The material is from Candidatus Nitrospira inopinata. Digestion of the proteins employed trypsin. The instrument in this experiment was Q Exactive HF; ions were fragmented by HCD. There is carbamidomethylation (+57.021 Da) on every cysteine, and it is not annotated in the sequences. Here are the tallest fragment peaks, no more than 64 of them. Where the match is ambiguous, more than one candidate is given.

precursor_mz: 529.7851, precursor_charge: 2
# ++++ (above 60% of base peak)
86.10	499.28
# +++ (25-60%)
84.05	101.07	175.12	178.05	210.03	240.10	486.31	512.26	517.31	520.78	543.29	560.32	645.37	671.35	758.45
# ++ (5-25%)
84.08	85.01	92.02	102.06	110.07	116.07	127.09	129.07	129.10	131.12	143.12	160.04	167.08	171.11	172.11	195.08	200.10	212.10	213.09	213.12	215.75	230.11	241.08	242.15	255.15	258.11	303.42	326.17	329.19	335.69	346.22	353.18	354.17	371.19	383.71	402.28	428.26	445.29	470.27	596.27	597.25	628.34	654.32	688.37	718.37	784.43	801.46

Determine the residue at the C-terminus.
R, that is, arginine.

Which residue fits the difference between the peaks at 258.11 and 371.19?
A gap of 113.08 fits leucine or isoleucine (L/I), residue mass 113.08.

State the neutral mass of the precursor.
Neutral mass = 2 × (m/z − 1.00728) = 1057.556 Da.

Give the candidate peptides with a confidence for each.
QELQDVK(+43.01)R [90%]

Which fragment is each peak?
84.05 is Imm-E-H2O, 86.10 is Imm-L/I, 101.07 is a1, 102.06 is Imm-E, 175.12 is y1, 230.11 is a2, 240.10 is b2-H2O, 241.08 is b2-NH3, 242.15 is internal-LQ, 258.11 is b2, 329.19 is y2-NH3, 335.69 is y5-H2O^2+, 346.22 is y2, 353.18 is b3-H2O, 354.17 is b3-NH3, 371.19 is b3, 428.26 is y3-NH3, 445.29 is y3, 520.78 is precursor-H2O^2+, 543.29 is y4-NH3, 560.32 is y4, 596.27 is b5-H2O, 597.25 is b5-NH3, 671.35 is y5-NH3, 688.37 is y5, 784.43 is y6-NH3, 801.46 is y6